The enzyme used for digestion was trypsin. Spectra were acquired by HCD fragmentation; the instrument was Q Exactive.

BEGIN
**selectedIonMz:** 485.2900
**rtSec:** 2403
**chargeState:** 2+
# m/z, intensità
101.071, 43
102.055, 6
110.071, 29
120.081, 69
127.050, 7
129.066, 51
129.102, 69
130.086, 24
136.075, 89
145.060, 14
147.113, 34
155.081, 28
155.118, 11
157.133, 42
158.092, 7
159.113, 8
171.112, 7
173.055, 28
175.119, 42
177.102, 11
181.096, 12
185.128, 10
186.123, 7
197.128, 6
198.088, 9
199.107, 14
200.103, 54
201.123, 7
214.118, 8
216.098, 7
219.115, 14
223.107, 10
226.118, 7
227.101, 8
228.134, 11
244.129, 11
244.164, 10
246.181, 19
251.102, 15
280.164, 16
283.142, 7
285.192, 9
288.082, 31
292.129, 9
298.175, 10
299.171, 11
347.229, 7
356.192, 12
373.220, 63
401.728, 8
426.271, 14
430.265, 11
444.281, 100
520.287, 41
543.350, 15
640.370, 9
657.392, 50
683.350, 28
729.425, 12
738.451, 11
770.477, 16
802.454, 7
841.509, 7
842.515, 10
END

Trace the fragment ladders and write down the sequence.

The uncharged mass of the precursor at m/z 485.2900 (2+) is 968.565 Da.

y ladder, read from the C-terminal end, beginning with water plus a proton (19.018):
y1 147.113: +128.095 = K
y2 246.181: +99.068 = V
y3 347.229: +101.048 = T
y4 444.281: +97.052 = P
y5 543.350: +99.069 = V
y6 657.392: +114.042 = N
y7 770.477: +113.085 = L/I
y8 841.509: +71.032 = A
Gap from the last y ion to MH+: 128.06 = a mass that would fit Q, or A + G

b series | from N-terminus | start H+ (1.007):
b? 129.066: +128.059 = a mass that would fit Q, or A + G
b? 200.103: +71.037 = A

Partial sequence: <gap 128.059>ALNVPTVK. L is written for L/I.

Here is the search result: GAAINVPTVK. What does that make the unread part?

128.059 = GA (calculated 128.059)
Its calculated mass is 968.565 Da, and the precursor gives 968.565.

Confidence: 99%
Assigned peaks:
* 101.071 = a2
* 129.066 = b2
* 129.102 = y1-H2O
* 130.086 = y1-NH3
* 147.113 = y1
* 200.103 = b3
* 246.181 = y2
* 280.164 = internal-VPT-H2O
* 298.175 = internal-VPT
* 299.171 = internal-AIN
* 347.229 = y3
* 426.271 = y4-H2O
* 444.281 = y4
* 543.350 = y5
* 640.370 = y6-NH3
* 657.392 = y6
* 770.477 = y7
* 841.509 = y8